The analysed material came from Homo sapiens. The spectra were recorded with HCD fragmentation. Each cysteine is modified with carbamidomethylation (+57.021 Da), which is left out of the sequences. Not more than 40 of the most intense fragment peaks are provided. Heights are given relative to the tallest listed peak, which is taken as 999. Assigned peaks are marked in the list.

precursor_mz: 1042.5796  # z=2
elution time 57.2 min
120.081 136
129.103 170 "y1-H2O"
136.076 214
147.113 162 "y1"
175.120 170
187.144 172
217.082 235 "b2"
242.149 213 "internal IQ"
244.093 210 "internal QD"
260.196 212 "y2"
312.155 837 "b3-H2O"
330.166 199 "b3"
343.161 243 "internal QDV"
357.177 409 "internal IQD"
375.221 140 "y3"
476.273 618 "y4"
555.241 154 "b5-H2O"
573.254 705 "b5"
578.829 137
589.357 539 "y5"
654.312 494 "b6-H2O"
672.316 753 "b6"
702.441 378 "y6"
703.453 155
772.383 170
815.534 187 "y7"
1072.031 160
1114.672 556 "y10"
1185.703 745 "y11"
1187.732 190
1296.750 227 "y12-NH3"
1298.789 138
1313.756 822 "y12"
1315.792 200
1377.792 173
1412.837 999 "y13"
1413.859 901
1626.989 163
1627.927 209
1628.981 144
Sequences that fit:
  DTIQDVVQAADLLLLTDLK (almost certain, 99%)
Elemental formula: C92H158N22O32
Calculated monoisotopic mass: 2083.1413 Da
Share of listed intensity explained: 75%
Backbone bonds with an ion: 14 of 18
Protein match: Gigaxonin (GAN, Q9H2C0)
Taxon: Homo sapiens